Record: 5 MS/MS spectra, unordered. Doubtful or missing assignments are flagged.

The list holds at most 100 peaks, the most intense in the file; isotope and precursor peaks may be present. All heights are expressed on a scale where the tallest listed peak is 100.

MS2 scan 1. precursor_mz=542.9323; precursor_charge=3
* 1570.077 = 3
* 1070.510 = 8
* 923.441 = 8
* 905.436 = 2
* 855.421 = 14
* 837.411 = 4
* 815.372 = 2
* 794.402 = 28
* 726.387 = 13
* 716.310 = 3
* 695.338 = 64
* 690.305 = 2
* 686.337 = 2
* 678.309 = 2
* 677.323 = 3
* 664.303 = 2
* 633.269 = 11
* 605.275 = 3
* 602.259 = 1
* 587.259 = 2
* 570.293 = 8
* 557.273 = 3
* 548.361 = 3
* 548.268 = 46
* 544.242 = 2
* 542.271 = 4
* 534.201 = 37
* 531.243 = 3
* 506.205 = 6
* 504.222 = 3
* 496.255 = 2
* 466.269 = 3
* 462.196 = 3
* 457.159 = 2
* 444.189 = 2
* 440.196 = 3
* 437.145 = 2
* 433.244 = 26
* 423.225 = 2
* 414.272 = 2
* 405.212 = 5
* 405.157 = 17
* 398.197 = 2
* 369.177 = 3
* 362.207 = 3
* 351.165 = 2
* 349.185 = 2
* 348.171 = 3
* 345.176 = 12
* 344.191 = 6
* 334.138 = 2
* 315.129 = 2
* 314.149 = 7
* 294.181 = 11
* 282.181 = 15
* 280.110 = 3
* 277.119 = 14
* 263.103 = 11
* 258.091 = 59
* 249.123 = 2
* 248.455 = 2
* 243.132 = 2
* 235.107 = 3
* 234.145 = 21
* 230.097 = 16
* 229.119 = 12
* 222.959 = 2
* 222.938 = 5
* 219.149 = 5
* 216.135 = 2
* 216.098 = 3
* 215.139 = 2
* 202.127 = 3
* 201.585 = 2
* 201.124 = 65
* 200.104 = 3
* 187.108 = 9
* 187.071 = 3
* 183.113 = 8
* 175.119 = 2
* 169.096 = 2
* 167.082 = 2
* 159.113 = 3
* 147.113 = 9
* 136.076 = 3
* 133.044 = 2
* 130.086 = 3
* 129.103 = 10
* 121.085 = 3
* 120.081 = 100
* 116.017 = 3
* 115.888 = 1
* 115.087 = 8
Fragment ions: y1 at 147.11 | y2 at 234.15 | y3 at 362.21 | y4 at 433.24 | y5 at 548.27 | y6 at 695.34 | y6(2+) at 348.17 | y7 at 794.40 | y8 at 923.44 | y9 at 1070.51 | y11(2+) at 664.30 | b2 at 187.11 | b5 at 557.27 | y1-H2O at 129.10 | y1-NH3 at 130.09 | y2-H2O at 216.14 | y3-H2O at 344.19 | y3-NH3 at 345.18 | y5-NH3 at 531.24 | y6-H2O at 677.32 | y6-NH3 at 678.31 | y8-H2O at 905.44 | b2-H2O at 169.10 | b3-H2O at 282.18 | b6-H2O at 686.34 | b7-H2O at 815.37 | a2 at 159.11 | SI-H2O internal at 183.11 | DA internal at 187.07 | AQ internal at 200.10 | SI internal at 201.12 | QS internal at 216.10 | EV internal at 229.12 | PC[+57.0215]-CO internal at 230.10 | FD-CO internal at 235.11 | FE-CO internal at 249.12 | PC[+57.0215] internal at 258.09 | FD internal at 263.10 | FE internal at 277.12 | DAQ internal at 315.13 | FDA internal at 334.14 | PC[+57.0215]F internal at 405.16 | C[+57.0215]FE internal at 437.15 | FDAQ internal at 462.20 | PC[+57.0215]FE internal at 534.20 | PC[+57.0215]FEV internal at 633.27 | immonium F at 120.08 | immonium C(cam) at 133.04 | immonium F iso1 at 121.09 | SI internal iso1 at 202.13
ID: VSIPC[+57.0215]FEVFDAQSK
Est. probability: 99%
Mass error: -0.5 ppm | Intensity explained: 81% | Bond coverage: 11 of 13 | Cleavage: one end was not made by the enzyme

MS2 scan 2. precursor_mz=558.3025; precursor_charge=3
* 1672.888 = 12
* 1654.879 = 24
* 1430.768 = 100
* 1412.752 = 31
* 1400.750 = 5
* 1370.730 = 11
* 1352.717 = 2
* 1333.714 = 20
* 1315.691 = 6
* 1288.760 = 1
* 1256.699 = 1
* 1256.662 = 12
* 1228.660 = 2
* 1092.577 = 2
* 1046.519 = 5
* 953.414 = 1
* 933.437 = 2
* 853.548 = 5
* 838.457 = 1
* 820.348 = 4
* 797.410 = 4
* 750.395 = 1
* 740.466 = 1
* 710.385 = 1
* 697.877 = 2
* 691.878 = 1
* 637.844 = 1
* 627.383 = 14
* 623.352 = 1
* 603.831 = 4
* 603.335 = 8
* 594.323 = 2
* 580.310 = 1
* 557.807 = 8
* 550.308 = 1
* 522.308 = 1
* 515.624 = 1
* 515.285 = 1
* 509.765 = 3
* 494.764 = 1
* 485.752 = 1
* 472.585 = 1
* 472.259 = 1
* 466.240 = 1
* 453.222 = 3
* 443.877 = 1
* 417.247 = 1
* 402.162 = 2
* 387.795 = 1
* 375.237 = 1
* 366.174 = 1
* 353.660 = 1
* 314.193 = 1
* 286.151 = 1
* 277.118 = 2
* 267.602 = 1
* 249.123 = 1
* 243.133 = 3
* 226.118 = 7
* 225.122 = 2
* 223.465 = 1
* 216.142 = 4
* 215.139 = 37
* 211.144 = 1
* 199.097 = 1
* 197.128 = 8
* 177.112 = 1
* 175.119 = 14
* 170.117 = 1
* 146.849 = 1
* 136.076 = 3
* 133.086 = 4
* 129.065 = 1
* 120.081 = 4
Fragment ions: none
ID: no reliable match

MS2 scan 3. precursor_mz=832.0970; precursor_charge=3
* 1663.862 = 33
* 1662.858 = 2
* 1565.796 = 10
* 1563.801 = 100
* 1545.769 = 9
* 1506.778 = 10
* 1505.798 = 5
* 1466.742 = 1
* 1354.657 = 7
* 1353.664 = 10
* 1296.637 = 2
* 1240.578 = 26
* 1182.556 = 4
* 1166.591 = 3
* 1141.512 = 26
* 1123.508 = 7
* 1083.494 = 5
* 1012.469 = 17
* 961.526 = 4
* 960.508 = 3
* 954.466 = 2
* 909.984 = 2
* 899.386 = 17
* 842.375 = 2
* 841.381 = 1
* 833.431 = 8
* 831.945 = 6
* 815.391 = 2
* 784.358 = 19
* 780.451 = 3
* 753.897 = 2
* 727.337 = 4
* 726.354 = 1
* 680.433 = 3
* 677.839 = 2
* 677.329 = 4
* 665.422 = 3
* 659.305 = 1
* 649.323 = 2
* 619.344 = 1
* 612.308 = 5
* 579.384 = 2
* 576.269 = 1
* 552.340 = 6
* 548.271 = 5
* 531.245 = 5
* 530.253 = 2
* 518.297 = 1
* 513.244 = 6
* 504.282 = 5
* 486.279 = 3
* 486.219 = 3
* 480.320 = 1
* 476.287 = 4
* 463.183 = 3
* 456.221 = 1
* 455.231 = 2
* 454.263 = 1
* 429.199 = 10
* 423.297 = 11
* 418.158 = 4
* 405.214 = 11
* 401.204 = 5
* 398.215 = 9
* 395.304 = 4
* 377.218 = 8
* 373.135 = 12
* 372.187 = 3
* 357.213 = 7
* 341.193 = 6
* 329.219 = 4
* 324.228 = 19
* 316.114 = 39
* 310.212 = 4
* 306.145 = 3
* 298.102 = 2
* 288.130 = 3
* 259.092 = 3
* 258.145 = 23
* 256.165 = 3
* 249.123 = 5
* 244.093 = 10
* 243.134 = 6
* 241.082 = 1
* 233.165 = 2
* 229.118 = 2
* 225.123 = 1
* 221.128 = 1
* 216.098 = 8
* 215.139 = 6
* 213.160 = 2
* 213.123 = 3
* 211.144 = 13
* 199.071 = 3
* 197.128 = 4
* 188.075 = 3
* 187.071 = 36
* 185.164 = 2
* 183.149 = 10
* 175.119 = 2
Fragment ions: none
ID: no reliable match

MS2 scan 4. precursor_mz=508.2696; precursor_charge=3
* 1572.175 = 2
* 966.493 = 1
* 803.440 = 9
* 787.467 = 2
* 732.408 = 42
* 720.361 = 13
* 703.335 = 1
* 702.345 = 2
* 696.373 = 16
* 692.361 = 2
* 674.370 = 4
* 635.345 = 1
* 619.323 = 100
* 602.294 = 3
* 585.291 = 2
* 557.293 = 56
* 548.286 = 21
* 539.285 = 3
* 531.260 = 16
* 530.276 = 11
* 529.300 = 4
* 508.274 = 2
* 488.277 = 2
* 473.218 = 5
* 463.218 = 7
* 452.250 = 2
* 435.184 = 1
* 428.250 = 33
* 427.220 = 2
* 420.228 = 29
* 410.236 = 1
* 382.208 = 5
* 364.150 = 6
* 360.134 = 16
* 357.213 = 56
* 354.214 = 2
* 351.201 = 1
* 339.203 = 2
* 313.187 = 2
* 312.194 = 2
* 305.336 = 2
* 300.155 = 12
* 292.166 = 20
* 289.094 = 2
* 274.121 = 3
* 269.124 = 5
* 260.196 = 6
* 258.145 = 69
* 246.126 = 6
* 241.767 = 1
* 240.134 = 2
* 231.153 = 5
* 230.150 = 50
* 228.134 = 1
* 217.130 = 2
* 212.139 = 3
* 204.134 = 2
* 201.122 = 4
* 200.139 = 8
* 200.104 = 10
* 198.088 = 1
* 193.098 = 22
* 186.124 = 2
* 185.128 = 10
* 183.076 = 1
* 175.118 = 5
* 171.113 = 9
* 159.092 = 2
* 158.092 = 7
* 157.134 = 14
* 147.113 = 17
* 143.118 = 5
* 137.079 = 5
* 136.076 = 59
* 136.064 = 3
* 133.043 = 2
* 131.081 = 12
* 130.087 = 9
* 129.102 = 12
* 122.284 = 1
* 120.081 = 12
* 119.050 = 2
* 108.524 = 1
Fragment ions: y1 at 147.11 | y2 at 260.20 | y3 at 420.23 | y4 at 548.29 | y5 at 619.32 | y6 at 732.41 | y7 at 803.44 | b2 at 258.15 | b3 at 357.21 | b4 at 428.25 | b5 at 557.29 | b6 at 720.36 | y1-H2O at 129.10 | y1-NH3 at 130.09 | y4-H2O at 530.28 | y4-NH3 at 531.26 | y5-NH3 at 602.29 | b2-H2O at 240.13 | b3-H2O at 339.20 | b4-H2O at 410.24 | b5-H2O at 539.29 | b6-H2O at 702.35 | a1 at 131.08 | a2 at 230.15 | a5 at 529.30 | a6 at 692.36 | VA-CO internal at 143.12 | AI-CO internal at 157.13 | VA internal at 171.11 | AI internal at 185.13 | AQ internal at 200.10 | C[+57.0215]L-CO internal at 246.13 | C[+57.0215]L internal at 274.12 | QC[+57.0215] internal at 289.09 | VAE internal at 300.16 | IAQ internal at 313.19 | AQC[+57.0215] internal at 360.13 | AEY internal at 364.15 | AEYA internal at 435.18 | VAEY internal at 463.22 | IAQC[+57.0215] internal at 473.22 | immonium C(cam) at 133.04 | immonium Y at 136.08 | immonium Y iso1 at 137.08 | a2 iso1 at 231.15
ID: [+57.0215]-TVVAEYAIAQC[+57.0215]LK
Est. probability: 75%
Could also be: another sequence or form - 25%

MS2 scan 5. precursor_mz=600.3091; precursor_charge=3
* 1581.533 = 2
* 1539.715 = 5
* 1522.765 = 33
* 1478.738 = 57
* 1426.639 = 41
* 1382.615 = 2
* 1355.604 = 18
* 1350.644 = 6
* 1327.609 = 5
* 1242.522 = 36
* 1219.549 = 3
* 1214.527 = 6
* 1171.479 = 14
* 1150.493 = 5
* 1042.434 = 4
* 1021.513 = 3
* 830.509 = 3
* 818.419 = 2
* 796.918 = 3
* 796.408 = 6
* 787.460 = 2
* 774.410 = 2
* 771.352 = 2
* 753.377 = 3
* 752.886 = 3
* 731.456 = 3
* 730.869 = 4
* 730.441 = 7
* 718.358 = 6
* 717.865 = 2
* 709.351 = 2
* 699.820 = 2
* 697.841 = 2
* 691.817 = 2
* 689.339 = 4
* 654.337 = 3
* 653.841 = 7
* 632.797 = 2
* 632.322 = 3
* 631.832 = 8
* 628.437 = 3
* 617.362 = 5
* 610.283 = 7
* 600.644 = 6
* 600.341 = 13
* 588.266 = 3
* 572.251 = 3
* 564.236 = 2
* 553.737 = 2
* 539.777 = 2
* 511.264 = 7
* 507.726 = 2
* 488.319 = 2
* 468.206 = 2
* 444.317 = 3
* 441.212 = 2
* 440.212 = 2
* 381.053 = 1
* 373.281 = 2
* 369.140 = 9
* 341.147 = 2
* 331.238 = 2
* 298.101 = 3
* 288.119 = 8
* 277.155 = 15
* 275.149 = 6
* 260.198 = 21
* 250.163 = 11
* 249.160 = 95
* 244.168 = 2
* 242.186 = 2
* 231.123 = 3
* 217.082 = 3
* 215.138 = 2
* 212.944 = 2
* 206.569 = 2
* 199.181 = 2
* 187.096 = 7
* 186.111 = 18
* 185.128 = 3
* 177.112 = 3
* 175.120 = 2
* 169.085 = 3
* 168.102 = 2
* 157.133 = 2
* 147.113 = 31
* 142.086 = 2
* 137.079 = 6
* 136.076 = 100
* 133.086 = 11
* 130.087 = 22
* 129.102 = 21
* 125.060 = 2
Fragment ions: y1 at 147.11 | y2 at 260.20 | y3 at 373.28 | y4 at 444.32 | y6 at 628.44 | y9 at 1021.51 | y9(2+) at 511.26 | y12(2+) at 653.84 | y14 at 1522.77 | y15(2+) at 818.42 | b2 at 277.16 | b9 at 1042.43 | b10 at 1171.48 | b11 at 1242.52 | b12 at 1355.60 | b13 at 1426.64 | b14 at 1539.72 | y1-H2O at 129.10 | y1-NH3 at 130.09 | y2-H2O at 242.19 | y14-H2O(2+) at 752.89 | y14-NH3(2+) at 753.38 | a2 at 249.16 | a11 at 1214.53 | a12 at 1327.61 | AI-CO internal at 157.13 | AI internal at 185.13 | IT internal at 215.14 | TD internal at 217.08 | TDA internal at 288.12 | immonium Y at 136.08 | immonium Y iso1 at 137.08 | a2 iso1 at 250.16 | y12(2+) iso1 at 654.34
ID: YITDAITPEEAIALLK with a calcium ion in place of two protons (+37.947 Da) (unlocalised)
Est. probability: 90%

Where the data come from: Origin (species): Verticillium dahliae JR2. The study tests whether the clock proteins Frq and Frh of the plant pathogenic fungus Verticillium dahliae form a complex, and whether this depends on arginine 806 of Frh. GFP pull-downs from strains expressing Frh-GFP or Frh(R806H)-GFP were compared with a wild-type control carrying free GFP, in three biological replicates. Enzymatic digestion was performed using trypsin. Tandem mass spectra were obtained on Q Exactive HF. Multiply charged fragments may be listed at their singly charged m/z, since the data were charge-deconvoluted.